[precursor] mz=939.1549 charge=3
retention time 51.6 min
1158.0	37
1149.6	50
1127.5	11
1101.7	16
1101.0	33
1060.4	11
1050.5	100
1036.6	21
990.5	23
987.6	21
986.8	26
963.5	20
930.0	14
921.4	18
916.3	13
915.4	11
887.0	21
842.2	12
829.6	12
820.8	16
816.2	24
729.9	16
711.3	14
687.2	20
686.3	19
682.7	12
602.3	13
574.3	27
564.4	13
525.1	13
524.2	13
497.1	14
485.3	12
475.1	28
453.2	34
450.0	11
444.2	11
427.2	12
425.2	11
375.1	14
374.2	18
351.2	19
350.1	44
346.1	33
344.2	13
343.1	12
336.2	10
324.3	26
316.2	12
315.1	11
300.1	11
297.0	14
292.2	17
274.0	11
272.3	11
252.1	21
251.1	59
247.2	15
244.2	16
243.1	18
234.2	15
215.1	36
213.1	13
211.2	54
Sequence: KYPLIEVTVDQASPFHC[Carbamidomethyl]LNEVSIR - 99%
Molecular formula: C126H199N33O38S | Matched intensity: 26% | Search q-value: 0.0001 | Protein: NAD kinase 2 (nadK2, O34934) | Residues: 106-129 | Neutral mass: 2814.443 Da | Order not fixed by the main ion series: K1-Y2, P3-L4, T8-V9, Q11-A12, S13-F15, C17-L18, N19-R24
Assignments:
mz,ion
292.2,b2+
485.3,b4-NH3+
564.4,y9++
729.9,y12++
829.6,y14++
887.0,y15++
986.8,y17++
990.5,y8+
1036.6,y18++
1050.5,b18++
1101.0,y19++
1127.5,y9+
1158.0,y20++

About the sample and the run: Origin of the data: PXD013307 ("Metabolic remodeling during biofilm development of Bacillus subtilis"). Species: Bacillus subtilis subsp. subtilis NCIB 3610 = ATCC 6051 = DSM 10. The sample: strain: NCIB 3610; material: pellicle biofilm cells; time: 28 h. Protein cleavage by trypsin. MS/MS fragmentation: HCD. Low-resolution MS/MS; allow 0.5 m/z on fragment masses.